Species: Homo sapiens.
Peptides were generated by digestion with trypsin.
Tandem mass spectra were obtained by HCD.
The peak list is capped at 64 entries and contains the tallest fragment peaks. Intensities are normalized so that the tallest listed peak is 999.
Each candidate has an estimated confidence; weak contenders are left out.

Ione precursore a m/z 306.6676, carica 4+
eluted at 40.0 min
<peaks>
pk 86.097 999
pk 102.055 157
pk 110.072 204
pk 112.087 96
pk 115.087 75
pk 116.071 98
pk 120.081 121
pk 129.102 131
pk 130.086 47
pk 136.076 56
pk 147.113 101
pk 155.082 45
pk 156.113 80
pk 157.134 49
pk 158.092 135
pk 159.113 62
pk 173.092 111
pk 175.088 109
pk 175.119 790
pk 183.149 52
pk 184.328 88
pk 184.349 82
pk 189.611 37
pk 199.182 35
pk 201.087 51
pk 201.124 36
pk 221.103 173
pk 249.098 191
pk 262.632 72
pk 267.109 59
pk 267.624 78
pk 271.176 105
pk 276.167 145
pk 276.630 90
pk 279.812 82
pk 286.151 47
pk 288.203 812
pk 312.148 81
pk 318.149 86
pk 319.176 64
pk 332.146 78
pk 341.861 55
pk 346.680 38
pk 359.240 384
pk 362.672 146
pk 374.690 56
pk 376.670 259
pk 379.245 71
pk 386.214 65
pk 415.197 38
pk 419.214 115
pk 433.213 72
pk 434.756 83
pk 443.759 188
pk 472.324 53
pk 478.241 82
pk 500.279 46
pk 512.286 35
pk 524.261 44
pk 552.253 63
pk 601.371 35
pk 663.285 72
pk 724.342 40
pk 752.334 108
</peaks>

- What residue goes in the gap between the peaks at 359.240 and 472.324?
  The gap is 113.084, which matches leucine or isoleucine (L/I), residue mass 113.084.

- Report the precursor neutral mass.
  Multiplying (m/z − 1.00728) by 4 gives a neutral mass of 1222.641 Da.

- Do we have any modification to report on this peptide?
  No, there is none to report.

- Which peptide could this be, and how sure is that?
  AEHERELALR, 99%

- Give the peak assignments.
  - 86.097: imm(L/I)
- 102.055: imm(E)
- 110.072: imm(H)
- 112.087: imm(R-NH3)
- 158.092: y1-NH3
- 173.092: a2
- 175.119: y1
- 201.087: b2
- 249.098: internal-EH-H2O
- 267.109: internal-EH
- 271.176: y2-NH3
- 286.151: internal-ER
- 288.203: y2
- 312.148: b5^2
- 341.861: y8^3
- 359.240: y3
- 376.670: b6^2
- 415.197: internal-ERE
- 433.213: b7^2
- 434.756: y7-H2O^2
- 443.759: y7^2
- 472.324: y4
- 512.286: y8^2
- 552.253: internal-EHER
- 601.371: y5
- 724.342: a6
- 752.334: b6